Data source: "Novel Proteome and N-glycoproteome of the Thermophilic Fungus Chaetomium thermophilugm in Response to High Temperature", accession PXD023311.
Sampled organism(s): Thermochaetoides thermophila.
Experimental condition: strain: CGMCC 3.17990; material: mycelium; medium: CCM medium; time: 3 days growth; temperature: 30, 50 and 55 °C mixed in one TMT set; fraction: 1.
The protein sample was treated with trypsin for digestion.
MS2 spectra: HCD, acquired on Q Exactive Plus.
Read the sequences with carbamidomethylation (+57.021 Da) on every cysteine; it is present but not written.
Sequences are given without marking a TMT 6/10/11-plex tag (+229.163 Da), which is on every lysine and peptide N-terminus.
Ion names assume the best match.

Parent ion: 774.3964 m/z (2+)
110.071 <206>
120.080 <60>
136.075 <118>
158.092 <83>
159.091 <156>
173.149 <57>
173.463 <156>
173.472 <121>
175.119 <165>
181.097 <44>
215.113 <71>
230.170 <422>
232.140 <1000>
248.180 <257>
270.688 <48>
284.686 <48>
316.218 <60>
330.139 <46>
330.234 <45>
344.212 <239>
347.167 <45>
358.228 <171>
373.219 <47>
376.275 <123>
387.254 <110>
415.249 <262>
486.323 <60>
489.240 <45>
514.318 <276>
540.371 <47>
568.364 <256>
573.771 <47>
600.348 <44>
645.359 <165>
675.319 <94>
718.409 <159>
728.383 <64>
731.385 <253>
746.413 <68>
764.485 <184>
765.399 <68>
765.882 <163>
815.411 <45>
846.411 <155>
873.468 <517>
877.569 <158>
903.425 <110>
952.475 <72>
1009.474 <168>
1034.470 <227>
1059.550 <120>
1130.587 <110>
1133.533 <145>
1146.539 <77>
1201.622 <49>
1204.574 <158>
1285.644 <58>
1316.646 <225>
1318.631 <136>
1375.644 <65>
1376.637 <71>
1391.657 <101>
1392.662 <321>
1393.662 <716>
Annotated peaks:
158.09 y1-NH3+
159.09 immonium W
175.12 y1+
215.11 y2-NH3+
230.17 tag ion
232.14 y2+
316.22 a1+
330.14 y3-NH3+
344.21 b1+
347.17 y3+
387.25 a2+
415.25 b2+
486.32 a3+
489.24 y5+
514.32 b3+
645.36 b4+
675.32 y6+
765.88 p-NH3++
873.47 b6+
903.43 y8+
1034.47 y9+
1059.55 b7+
1130.59 b8+
1133.53 y10+
1201.62 b9+
1204.57 y11+
1316.65 b10+
Possible identities: {"NAVMEVWAADGR": "firm"}
Mods: only the fixed ones; Formula: C64[13C]4H107N18[15N]O20S; Monoisotopic mass: 1546.7765 Da; Precursor mass error: +1.1 ppm; Matched intensity: 51%; Residues whose order the peaks leave open: E5-V6